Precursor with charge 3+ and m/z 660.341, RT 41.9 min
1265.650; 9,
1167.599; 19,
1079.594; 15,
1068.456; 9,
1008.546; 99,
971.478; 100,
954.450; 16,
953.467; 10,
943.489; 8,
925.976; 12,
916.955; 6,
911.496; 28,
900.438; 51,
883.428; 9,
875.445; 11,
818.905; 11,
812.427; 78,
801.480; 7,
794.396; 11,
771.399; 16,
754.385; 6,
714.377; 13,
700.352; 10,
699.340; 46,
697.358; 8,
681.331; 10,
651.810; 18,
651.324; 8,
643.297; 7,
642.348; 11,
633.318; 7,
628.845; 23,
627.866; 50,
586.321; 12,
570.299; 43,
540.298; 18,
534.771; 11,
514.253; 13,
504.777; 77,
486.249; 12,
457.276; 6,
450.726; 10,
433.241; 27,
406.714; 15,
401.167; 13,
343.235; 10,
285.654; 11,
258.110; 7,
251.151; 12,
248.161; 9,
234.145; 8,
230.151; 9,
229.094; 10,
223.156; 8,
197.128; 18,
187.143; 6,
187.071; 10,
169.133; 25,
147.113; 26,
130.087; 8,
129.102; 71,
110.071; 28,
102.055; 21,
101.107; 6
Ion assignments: a(1) (101.107), E immonium (102.055), H immonium (110.071), y(1)-H2O (129.102), y(1)-NH3 (130.087), y(1) (147.113), int PV-CO (169.133), int GE (187.071), int PV (197.128), b(2) (230.151), y(2) (248.161), int EQ (258.110), y(5)++ (285.654), b(3) (343.235), y(7)++ (406.714), y(4) (433.241), b(8)++ (450.726), b(4) (457.276), b(9)++ (486.249), y(9)++ (504.777), b(10)++ (534.771), y(10)++ (540.298), y(5) (570.299), b(5) (586.321), y(6)-H2O (681.331), y(13)++ (697.358), y(6) (699.340), b(6) (714.377), b(7)-NH3 (754.385), b(7) (771.399), y(7) (812.427), y(15)++ (818.905), y(16)++ (875.445), b(8)-NH3 (883.428), b(8) (900.438), y(8) (911.496), b(17)++ (916.955), y(17)++ (925.976), a(9) (943.489), b(9)-H2O (953.467), b(9)-NH3 (954.450), b(9) (971.478), y(9) (1008.546), y(10) (1079.594), b(11) (1167.599), y(12) (1265.650)
Match: KTINEQGEAPVLEHGQTK (confidence 99%)
Monoisotopic mass: 1978.0120 Da
Bond coverage: 16 of 17
Observed mass: 1978.001 Da
Residues the ladder does not order: G15-Q16

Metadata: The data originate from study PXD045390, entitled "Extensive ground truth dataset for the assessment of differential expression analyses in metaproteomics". Digestion: trypsin. The fragmentation method was HCD, and the measurements were made on Orbitrap Exploris 480.